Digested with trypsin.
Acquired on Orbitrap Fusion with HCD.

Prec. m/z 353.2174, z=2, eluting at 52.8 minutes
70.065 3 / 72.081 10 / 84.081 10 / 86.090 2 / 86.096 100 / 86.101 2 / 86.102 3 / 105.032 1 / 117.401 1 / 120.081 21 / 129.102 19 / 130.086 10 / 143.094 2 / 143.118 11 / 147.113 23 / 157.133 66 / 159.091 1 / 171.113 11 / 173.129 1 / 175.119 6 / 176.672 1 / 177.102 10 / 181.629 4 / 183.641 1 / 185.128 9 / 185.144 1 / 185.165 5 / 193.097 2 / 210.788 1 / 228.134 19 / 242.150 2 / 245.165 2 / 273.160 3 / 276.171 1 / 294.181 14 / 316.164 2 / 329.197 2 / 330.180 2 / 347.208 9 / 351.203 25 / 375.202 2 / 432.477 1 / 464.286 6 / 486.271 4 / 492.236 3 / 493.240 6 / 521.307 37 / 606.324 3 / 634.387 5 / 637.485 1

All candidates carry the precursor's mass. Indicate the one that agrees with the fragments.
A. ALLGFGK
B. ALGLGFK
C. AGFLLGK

Option B. Matched b and y fragment ions: 5 for A, 8 for B and 2 for C.

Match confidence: 99%
Fragment assignments: 147.11 y1+ | 294.18 y2+ | 351.20 y3+ | 464.29 y4+ | 521.31 y5+ | 634.39 y6+ | 185.13 b2+ | 242.15 b3+ | 129.10 y1-H2O+ | 130.09 y1-NH3+ | 276.17 y2-H2O+ | 157.13 a2+ | 143.12 internal-LG-CO | 171.11 internal-LG | 228.13 internal-GLG | 375.20 internal-GLGF | 84.08 imm K-NH3 | 86.10 imm L/I | 120.08 imm F